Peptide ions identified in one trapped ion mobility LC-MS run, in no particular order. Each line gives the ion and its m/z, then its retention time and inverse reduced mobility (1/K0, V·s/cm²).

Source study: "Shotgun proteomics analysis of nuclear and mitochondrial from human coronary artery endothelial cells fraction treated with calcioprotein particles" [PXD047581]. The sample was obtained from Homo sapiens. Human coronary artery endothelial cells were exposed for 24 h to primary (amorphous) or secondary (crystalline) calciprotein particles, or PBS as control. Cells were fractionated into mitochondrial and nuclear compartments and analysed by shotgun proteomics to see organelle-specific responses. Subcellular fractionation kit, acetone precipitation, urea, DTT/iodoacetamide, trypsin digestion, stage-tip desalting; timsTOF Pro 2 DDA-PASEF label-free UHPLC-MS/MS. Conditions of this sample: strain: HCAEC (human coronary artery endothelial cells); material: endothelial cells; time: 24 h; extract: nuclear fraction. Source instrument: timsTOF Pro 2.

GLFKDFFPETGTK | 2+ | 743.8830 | 36.0 min | 1.024
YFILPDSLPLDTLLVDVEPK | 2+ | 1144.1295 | 54.3 min | 1.255
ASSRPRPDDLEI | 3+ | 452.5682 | 16.5 min | 0.705
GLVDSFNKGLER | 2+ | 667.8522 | 24.5 min | 0.969
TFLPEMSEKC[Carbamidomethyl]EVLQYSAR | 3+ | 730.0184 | 34.1 min | 0.885
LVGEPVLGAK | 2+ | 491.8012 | 21.3 min | 0.827
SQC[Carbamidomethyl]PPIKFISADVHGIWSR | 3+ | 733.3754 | 38.0 min | 0.975
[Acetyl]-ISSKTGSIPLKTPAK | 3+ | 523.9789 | 20.7 min | 0.803
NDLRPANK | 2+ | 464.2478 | 17.6 min | 0.795
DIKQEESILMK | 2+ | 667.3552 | 27.9 min | 0.980
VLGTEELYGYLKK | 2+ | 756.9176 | 32.5 min | 1.062
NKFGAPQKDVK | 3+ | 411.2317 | 7.4 min | 0.737
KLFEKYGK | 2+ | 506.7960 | 8.2 min | 0.855
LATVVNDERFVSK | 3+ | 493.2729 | 19.2 min | 0.776
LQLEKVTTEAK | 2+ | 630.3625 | 13.9 min | 0.980
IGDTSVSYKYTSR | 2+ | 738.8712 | 12.8 min | 1.052
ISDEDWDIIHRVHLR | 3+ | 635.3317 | 31.6 min | 0.878